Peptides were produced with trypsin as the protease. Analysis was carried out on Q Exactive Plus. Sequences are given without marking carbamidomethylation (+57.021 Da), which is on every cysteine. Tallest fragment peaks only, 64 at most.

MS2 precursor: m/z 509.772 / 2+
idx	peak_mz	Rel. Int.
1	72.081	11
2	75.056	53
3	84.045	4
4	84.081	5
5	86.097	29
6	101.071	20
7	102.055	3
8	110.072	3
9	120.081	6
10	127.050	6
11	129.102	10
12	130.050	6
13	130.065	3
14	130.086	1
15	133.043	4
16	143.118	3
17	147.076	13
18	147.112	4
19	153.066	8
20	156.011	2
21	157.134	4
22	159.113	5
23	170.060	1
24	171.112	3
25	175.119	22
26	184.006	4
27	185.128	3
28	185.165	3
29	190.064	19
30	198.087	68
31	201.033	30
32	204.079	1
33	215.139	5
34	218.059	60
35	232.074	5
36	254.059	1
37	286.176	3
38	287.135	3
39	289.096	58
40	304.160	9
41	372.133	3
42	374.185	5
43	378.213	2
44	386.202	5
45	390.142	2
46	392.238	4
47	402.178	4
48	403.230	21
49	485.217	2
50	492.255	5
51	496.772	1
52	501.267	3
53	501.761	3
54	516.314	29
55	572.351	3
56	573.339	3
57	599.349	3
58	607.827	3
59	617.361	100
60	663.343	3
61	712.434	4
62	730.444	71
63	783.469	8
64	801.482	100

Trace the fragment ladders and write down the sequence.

For the precursor at m/z 509.772 in charge state 2+, the neutral mass is 1017.529 Da.

Series: y; read from: C-terminus; start: water plus a proton (19.018):
y1 175.119: +156.101 = R
y2 304.160: +129.041 = E
y3 403.230: +99.070 = V
y4 516.314: +113.084 = L/I
y5 617.361: +101.047 = T
y6 730.444: +113.083 = L/I
y7 801.482: +71.038 = A
Beyond the last y ion, up to the whole peptide (MH+): 217.05 = a gap that could be C(+57.02) + G

b ladder, read from the N-terminal end, beginning with a proton (1.007):
b2 218.059: +217.052 = a gap that could be C(+57.02) + G
b3 289.096: +71.037 = A
b4 402.178: +113.082 = L/I

That gives [gap 217.052]ALTLVER; these steps do not settle the rest. L is written for L/I.

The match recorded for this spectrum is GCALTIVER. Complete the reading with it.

GC(cam) weighs 217.052, for the gap of 217.052.
Whole peptide: calculated 1017.528 Da, measured 1017.529.

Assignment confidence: 99%
Assigned peaks: Imm-V = 72.081, Imm-E-18 = 84.045, Imm-L/I = 86.097, Imm-E = 102.055, Imm-C(cam) = 133.043, internal AL-28 = 157.134, y_1 = 175.119, internal AL = 185.128, a_2 = 190.064, internal CA-28 = 204.079, internal LT = 215.139, b_2 = 218.059, internal CA = 232.074, internal ALT = 286.176, y_2-17 = 287.135, b_3 = 289.096, y_2 = 304.160, a_4 = 374.185, y_3-17 = 386.202, y_7-18^2 = 392.238, b_4 = 402.178, y_3 = 403.230, b_5-18 = 485.217, y_4 = 516.314, y_5-18 = 599.349, y_5 = 617.361, y_6-18 = 712.434, y_6 = 730.444, y_7-18 = 783.469, y_7 = 801.482